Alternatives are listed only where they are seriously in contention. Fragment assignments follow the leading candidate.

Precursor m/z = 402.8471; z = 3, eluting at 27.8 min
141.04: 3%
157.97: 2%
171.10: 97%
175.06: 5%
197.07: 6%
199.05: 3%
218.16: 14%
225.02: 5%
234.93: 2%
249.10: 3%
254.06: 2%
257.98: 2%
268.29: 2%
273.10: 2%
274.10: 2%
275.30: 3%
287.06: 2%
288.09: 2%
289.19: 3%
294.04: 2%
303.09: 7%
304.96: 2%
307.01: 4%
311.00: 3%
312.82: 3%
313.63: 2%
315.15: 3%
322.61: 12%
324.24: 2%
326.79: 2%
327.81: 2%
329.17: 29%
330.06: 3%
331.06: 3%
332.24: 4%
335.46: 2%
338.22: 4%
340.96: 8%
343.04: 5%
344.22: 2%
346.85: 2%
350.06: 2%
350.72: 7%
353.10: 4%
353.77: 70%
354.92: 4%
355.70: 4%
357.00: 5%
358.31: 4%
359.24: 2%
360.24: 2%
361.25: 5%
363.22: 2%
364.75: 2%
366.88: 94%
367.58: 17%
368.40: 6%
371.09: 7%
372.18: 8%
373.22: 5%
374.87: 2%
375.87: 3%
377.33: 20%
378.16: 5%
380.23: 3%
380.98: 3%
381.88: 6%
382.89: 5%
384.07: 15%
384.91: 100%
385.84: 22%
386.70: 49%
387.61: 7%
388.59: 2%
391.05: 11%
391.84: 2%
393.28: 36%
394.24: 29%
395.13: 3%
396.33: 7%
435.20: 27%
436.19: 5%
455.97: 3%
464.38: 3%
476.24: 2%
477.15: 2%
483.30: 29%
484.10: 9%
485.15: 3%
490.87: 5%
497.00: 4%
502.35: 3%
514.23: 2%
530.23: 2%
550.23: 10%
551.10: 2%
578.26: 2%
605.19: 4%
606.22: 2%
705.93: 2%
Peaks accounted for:
y1: 175.06
y3^2+: 218.16
b6^2+: 329.17
y2: 338.22
b7^2+: 386.70
y3 or b8^2+: 435.20
y4: 550.23
y4 13C: 551.10
Peptide matches: {"RPAGDC[Carbamidomethyl]DPYR": "95%"}
Mods: carbamidomethylation on C6; Formula: C49H75N17O17S; Calculated monoisotopic mass: 1205.5248 Da; Bond coverage: 4 of 9; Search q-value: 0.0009; Residues whose order the peaks leave open: R1-C6

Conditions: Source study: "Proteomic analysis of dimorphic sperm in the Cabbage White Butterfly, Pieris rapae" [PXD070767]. The material is from Pieris rapae rapae. Cleavage enzyme: trypsin. Acquisition details: instrument Orbitrap Fusion Lumos, fragmentation CID. Fragment tolerance: 0.5 m/z.